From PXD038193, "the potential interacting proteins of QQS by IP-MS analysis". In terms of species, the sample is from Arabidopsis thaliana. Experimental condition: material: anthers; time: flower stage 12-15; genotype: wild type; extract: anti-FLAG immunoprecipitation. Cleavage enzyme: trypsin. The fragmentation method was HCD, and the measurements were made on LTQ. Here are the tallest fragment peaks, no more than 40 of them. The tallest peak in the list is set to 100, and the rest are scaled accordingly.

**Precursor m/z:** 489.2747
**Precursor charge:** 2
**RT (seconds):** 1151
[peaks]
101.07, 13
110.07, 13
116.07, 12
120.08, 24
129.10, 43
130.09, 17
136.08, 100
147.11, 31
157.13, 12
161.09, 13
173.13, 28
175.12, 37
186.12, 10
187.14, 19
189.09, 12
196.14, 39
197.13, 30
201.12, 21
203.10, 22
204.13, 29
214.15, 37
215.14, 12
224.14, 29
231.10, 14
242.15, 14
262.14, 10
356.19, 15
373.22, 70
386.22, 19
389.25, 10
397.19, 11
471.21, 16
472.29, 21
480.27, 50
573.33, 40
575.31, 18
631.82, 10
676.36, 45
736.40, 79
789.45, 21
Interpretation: QLYTVPTR, firm, 99%
Calculated monoisotopic mass: 976.5342 Da | Error: +0.7 ppm | Share of listed intensity explained: 55% | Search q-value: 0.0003 | Residues whose order the peaks leave open: Q1-L2, P6-T7
Annotation:
136.08: immonium Y
736.40: y6
373.22: y3
480.27: precursor-H2O++
573.33: y5
214.15: a2
175.12: y1
197.13: internal-VP
224.14: b2-H2O
173.13: internal-TV-CO
472.29: y4
201.12: internal-TV
356.19: y3-NH3
242.15: b2
101.07: a1